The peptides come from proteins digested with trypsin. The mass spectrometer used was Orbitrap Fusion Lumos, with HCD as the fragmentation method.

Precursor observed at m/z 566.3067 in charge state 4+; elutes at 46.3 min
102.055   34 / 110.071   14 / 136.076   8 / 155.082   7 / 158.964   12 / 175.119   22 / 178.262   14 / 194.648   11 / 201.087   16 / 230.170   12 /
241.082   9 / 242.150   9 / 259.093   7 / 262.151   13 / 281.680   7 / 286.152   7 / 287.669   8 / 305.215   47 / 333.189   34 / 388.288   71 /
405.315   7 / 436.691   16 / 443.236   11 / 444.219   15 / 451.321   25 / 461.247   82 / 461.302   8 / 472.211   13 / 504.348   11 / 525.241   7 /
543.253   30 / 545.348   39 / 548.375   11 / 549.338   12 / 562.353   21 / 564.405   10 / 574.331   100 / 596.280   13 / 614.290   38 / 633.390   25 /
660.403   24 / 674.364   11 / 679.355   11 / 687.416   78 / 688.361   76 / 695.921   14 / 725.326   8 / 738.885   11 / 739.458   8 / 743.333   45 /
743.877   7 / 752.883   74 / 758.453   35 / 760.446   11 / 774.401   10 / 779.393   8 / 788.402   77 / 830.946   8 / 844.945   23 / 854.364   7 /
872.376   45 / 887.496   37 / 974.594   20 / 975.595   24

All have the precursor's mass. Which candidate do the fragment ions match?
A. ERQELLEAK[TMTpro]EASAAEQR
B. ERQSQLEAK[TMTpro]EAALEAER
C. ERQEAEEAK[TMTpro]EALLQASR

C; ERQEAEEAK[TMTpro]EALLQASR. Tally of matched b and y ions: 4 for A, 3 for B and 23 for C.

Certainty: 99%
Peak assignments: 102.055 a1 | 175.119 y1 | 201.087 int(EA) | 241.082 int(EE-H2O) | 242.150 int(LQ) | 259.093 int(EE) | 262.151 y2 | 286.152 b2 | 287.669 y5^2 | 305.215 cleaved tag | 333.189 y3 | 436.691 b7^2 | 443.236 y4-H2O | 444.219 y4-NH3 | 461.247 y4 | 472.211 b8^2 | 504.348 int(AK[TMTpro]) | 525.241 b4-H2O | 543.253 b4 | 562.353 int(K[TMTpro]E) | 574.331 y5 | 596.280 b5-H2O | 614.290 b5 | 633.390 int(EAK[TMTpro]) | 660.403 y9^2 | 679.355 b9-H2O^2 | 687.416 y6 | 688.361 b9^2 | 695.921 y10^2 | 725.326 b6-H2O | 743.333 b6 | 743.877 b10-H2O^2 | 752.883 b10^2 | 758.453 y7 | 760.446 y11^2 | 779.393 b11-H2O^2 | 788.402 b11^2 | 844.945 b12^2 | 854.364 b7-H2O | 872.376 b7 | 887.496 y8